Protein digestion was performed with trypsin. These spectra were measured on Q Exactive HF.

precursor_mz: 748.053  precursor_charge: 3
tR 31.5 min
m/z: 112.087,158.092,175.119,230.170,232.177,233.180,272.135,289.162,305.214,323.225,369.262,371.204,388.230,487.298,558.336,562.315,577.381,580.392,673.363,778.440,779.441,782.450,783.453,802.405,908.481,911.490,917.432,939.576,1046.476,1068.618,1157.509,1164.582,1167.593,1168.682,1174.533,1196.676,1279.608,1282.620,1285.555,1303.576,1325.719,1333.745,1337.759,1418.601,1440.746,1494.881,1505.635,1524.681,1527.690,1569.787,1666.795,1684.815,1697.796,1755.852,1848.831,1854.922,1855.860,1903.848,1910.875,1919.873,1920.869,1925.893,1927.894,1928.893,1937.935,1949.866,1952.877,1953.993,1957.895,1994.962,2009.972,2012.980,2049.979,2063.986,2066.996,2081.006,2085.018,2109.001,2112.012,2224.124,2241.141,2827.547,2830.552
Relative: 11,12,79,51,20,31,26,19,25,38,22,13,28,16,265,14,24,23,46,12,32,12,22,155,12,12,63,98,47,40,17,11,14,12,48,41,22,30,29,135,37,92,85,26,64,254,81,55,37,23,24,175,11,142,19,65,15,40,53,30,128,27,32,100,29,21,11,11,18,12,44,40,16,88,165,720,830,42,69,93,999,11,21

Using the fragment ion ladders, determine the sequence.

With a charge of 3+, the precursor at m/z 748.053 amounts to 2241.137 Da as a neutral molecule.

y ions, from the C-terminus, starting at water plus a proton (19.018):
y1 175.119: +156.101 = R
y2 289.162: +114.043 = N
y3 388.230: +99.068 = V
y4 487.298: +99.068 = V
y5 558.336: +71.038 = A
y6 673.363: +115.027 = D
y7 802.405: +129.042 = E
y8 917.432: +115.027 = D
y9 1046.476: +129.044 = E
y10 1174.533: +128.057 = Q
y11 1303.576: +129.043 = E
y12 1418.601: +115.025 = D
y13 1505.635: +87.034 = S
Last y -> MH+ (whole peptide): 736.51 = K(+304.21) with the terminal +304.21

b series (read from the N-terminus; start 1.007, a proton):
b? 939.576: +938.569 = an open gap
b? 1068.618: +129.042 = E
b? 1196.676: +128.058 = Q
b? 1325.719: +129.043 = E
b? 1440.746: +115.027 = D
b? 1569.787: +129.041 = E
b? 1684.815: +115.028 = D
b? 1755.852: +71.037 = A
b? 1854.922: +99.070 = V
b? 1953.993: +99.071 = V
From the last b ion up to MH+ less water: 270.14 = possibly N + R

Record: peptide [+304.2071]-K[+304.2071]SDEQEDEDAVVNR, matched; mass 2241.137 Da, calculated.

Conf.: near certain
Ion assignments:
- 558.34: y5+
- 1684.82: b9+
- 802.41: y7+
- 1755.85: b10+
- 1303.58: y11+
- 939.58: b3+
- 1505.64: y13+
- 175.12: y1+
- 1854.92: b11+
- 1440.75: b7+
- 917.43: y8+
- 1174.53: y10+
- 1046.48: y9+
- 673.36: y6+
- 1196.68: b5+
- 1068.62: b4+
- 1325.72: b6+
- 1285.56: y11-H2O+
- 388.23: y3+
- 272.14: y2-NH3+
- 1418.60: y12+
- 305.21: intact tag
- 1666.80: b9-H2O+
- 1569.79: b8+
- 369.26: b1++
- 289.16: y2+
- 1157.51: y10-NH3+
- 487.30: y4+
- 371.20: y3-NH3+
- 158.09: y1-NH3+
- 1168.68: a5+
- 1953.99: b12+
- 112.09: R-NH3 immonium